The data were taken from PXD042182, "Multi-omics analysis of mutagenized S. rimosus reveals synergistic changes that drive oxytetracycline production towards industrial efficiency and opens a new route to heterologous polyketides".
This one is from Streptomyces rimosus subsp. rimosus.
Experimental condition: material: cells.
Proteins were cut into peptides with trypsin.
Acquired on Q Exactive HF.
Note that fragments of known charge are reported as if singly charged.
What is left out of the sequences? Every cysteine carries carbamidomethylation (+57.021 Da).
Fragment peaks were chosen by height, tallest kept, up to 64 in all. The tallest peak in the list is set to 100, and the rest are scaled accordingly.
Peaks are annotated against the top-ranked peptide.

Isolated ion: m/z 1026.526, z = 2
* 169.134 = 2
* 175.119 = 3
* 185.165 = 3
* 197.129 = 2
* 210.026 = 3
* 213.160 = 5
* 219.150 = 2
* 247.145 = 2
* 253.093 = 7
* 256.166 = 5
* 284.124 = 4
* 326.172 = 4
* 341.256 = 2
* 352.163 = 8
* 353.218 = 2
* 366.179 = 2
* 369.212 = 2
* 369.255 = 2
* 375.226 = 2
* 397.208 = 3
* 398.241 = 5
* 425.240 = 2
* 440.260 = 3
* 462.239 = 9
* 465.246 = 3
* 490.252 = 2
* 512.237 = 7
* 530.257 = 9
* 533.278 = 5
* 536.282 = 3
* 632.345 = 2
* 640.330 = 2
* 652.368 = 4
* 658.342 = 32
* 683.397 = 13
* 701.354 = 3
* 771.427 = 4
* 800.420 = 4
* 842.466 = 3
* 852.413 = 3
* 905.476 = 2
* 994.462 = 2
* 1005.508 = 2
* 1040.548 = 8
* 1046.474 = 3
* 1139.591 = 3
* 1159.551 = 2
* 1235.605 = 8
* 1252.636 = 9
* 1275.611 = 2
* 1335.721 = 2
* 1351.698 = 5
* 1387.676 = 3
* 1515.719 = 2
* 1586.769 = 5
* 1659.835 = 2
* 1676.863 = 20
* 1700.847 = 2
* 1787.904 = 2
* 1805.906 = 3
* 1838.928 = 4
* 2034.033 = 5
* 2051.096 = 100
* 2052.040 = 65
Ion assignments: 175.119 is y1 +R | 440.260 is y4 +PAP | 683.397 is y6 +SR | 1040.548 is y9 +ELD | 1252.636 is y11 +PD | 1351.698 is y12 +V | 1676.863 is y15 +PVE | 1805.906 is y16 +E | 247.145 is b2 +VF | 701.354 is b6 | 800.420 is b7 +V | 1235.605 is y11-NH3 | 1659.835 is y15-NH3 | 1787.904 is y16-H2O | 219.150 is a2 | 2052.040 is parent
What it could be:
1. VFEPVEVPDELDSRPAPR (90%)
Theoretical neutral mass: 2051.0324 Da | Backbone bonds with an ion: 8 of 17 | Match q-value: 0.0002 | Protein's organism: Streptomyces rimosus | Neutral mass: 2051.037 Da